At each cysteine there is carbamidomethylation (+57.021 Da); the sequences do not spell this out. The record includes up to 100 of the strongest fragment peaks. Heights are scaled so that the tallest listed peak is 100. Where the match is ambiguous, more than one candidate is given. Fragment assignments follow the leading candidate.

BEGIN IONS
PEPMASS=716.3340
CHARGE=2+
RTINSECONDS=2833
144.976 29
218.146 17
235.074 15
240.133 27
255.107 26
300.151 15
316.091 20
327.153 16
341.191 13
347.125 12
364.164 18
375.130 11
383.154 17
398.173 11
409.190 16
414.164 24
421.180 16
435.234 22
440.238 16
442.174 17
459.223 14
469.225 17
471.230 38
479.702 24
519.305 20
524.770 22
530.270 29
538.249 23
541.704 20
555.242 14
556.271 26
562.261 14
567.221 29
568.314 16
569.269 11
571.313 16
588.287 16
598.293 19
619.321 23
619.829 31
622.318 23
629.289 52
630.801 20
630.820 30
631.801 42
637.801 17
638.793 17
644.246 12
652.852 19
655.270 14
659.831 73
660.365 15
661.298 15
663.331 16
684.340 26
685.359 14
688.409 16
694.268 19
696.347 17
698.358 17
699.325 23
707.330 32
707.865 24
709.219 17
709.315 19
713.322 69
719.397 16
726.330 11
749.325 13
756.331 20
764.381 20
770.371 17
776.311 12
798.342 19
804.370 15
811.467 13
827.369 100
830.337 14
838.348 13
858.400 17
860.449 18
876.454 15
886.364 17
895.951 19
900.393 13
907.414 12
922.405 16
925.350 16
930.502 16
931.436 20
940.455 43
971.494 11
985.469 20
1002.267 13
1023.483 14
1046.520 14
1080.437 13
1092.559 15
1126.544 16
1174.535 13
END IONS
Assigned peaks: y(3) +IM[Oxidation]R = 435.234; y(4) +Y = 598.293; y(5) +D = 713.322; y(6) +N = 827.369; y(7) +I = 940.455; y(9) +SM[Oxidation] = 1174.535; y(7)-CH4SO = 876.454; y(8)-CH4SO = 1023.483; b(3)-H2O = 240.133; precursor-H2O++ = 707.330
Interpretation: ASVSM[Oxidation]INDYIM[Oxidation]R
Confidence: firm, 99%
Modifications: oxidation on M5 and oxidation on M11
Chemical formula: C59H98N16O21S2
Calculated monoisotopic mass: 1430.6534 Da
Precursor error: +0.0 ppm
Share of listed intensity explained: 17%
Backbone bonds with an ion: 6 of 11
Observed mass: 1430.653 Da

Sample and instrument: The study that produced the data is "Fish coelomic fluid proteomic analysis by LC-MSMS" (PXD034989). Enzyme: trypsin. The instrument in this experiment was timsTOF Pro.